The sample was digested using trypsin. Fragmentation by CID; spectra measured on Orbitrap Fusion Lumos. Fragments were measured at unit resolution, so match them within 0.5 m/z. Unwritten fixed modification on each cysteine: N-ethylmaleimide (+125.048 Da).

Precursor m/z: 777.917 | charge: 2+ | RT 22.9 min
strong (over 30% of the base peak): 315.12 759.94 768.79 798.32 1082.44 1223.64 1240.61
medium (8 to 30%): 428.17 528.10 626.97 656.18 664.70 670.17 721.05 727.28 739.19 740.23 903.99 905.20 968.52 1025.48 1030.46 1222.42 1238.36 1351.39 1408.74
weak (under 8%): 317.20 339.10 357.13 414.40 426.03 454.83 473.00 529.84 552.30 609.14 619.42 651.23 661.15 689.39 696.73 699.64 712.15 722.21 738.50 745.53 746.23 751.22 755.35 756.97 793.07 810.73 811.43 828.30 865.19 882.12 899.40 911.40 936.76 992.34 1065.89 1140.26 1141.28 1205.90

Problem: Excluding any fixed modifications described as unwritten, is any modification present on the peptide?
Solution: No, there is none to report.

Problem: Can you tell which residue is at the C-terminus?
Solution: Lysine (K).

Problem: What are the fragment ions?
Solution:
  315.12 y3
  528.10 y5
  656.18 y6
  727.28 y7
  798.32 y8
  911.40 y9
  968.52 y10
  1025.48 y11
  1082.44 y12
  1238.36 y14
  670.17 y15(2+)
  317.20 b3
  473.00 b5
  828.30 b10
  899.40 b11
  1240.61 b14
  1408.74 b16
  357.13 b4-NH3
  626.97 b8-NH3
  739.19 b9-H2O
  740.23 b9-NH3
  1222.42 b14-H2O
  768.79 precursor-H2O(2+)

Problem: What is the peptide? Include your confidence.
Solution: QSTGVGGGIAAQNVPAK (99%)

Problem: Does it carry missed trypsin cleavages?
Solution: The peptide contains none.

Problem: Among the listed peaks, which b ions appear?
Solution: b3, b5, b10, b11, b14 and b16.